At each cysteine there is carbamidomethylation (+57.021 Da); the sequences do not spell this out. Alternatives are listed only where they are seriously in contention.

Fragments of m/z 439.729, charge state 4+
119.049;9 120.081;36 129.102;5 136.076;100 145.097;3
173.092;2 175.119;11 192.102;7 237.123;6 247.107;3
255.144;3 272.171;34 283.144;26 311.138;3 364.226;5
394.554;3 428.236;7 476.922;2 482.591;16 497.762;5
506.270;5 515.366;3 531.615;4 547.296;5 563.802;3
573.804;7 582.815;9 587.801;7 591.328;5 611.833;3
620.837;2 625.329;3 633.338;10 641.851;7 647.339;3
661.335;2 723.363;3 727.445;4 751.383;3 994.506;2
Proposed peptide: YFYTAVSRPGRGEPR, probability 98%
Monoisotopic mass: 1754.8853 Da
Share of listed intensity explained: 79%
Fragment ions:
175.12: y1
272.17: y2
506.27: y9^2
591.33: y11^2
394.55: y11^3
641.85: y12^2
428.24: y12^3
482.59: y13^3
531.62: y14^3
311.14: b2
255.14: y2-NH3
751.38: y7-NH3
497.76: y9-NH3^2
547.30: y10-NH3^2
582.82: y11-NH3^2
633.34: y12-NH3^2
283.14: a2
145.10: internal TA-CO
173.09: internal TA
120.08: imm F
136.08: imm Y

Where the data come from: The sample under study is from Homo sapiens. Experimental condition: material: primary fibroblasts; treatment: interleukin 1-beta; extract: cytoplasmic fraction; method: Q Exactive, data-dependent, label-free. For these spectra the fragmentation method was HCD.